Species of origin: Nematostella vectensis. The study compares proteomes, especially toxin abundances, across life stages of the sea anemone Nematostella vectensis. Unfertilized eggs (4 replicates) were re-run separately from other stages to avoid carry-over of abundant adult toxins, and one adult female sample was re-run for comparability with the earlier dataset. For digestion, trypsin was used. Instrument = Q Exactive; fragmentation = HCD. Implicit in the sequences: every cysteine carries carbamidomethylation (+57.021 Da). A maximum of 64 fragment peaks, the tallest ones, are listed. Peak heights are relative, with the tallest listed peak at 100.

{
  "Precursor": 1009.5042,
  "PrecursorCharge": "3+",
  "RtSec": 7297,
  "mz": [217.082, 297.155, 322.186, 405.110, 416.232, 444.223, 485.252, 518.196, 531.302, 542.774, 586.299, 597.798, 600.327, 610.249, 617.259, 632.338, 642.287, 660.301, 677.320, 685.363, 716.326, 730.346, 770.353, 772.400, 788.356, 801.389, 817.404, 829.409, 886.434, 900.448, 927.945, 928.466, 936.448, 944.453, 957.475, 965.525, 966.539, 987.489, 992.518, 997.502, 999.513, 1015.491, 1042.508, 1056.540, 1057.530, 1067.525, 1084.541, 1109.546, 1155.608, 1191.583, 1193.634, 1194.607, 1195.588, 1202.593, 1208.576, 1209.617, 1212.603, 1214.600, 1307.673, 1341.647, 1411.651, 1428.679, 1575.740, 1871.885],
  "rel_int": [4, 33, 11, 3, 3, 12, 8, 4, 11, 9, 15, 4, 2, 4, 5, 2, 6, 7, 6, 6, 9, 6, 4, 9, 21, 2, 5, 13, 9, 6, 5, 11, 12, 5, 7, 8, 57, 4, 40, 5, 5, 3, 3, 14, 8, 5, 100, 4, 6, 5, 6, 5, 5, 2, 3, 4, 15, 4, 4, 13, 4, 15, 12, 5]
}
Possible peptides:
  VVLDECIVAGVPAQFSEQPTNSVTYFR (prob. 99%)
Modifications: only the fixed ones; Precursor mass error: +1.7 ppm; Intensity explained: 59%; Bonds covered: 18 of 26; Species: Nematostella vectensis; Residues the ladder does not order: V1-C6, P12-Q14, F26-R27
Peak annotations: internal SE at 217.08, internal PAQ at 297.16, y2 at 322.19, internal DEC at 405.11, internal PAQF at 444.22, y3 at 485.25, y9++ at 542.77, y4 at 586.30, y10-H2O++ at 597.80, internal PAQFSE at 660.30, y5 at 685.36, b6 at 716.33, y6 at 772.40, b7 at 829.41, y7 at 886.43, y16-NH3++ at 927.95, b8 at 928.47, y16++ at 936.45, y8 at 987.49, b9 at 999.51, b10 at 1056.54, y9-NH3 at 1067.53, y9 at 1084.54, b11 at 1155.61, y10-NH3 at 1195.59, y10 at 1212.60, y11 at 1341.65, y12-NH3 at 1411.65, y12 at 1428.68, y13 at 1575.74, y16 at 1871.89